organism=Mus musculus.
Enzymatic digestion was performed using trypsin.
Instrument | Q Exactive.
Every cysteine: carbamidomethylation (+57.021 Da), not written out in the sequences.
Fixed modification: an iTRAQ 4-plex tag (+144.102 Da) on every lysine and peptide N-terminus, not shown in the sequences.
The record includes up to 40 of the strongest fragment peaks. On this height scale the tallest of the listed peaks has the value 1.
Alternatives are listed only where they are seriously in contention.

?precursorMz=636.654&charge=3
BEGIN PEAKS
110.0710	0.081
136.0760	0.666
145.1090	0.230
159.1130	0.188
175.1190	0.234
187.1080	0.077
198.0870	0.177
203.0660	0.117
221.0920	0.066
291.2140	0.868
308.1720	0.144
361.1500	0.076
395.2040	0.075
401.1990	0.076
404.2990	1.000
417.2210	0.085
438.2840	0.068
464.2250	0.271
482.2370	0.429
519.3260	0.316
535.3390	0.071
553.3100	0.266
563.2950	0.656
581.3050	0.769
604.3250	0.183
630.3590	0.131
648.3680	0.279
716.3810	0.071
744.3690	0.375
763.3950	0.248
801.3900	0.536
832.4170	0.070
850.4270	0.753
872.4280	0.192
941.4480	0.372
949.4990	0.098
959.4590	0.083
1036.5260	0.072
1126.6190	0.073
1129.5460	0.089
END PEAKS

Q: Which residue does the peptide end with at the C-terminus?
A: Lysine, written K.

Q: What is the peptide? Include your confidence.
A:
- YSSVYGASVSDEDLK | high

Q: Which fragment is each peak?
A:
y2	404.2990
y1	291.2140
b4	581.3050
y6	850.4270
imm. Y	136.0760
b4-H2O	563.2950
b6	801.3900
b3	482.2370
b5	744.3690
b8-H2O	941.4480
y3	519.3260
y4	648.3680
b3-H2O	464.2250
a4	553.3100
y5	763.3950
whole tag	145.1090
b7	872.4280
int. SV-CO	159.1130
b1	308.1720
y4-H2O	630.3590
int. SD	203.0660
y7	949.4990
b8	959.4590
int. SV	187.1080
b2	395.2040
y8	1036.5260
y6-H2O	832.4170
int. YG	221.0920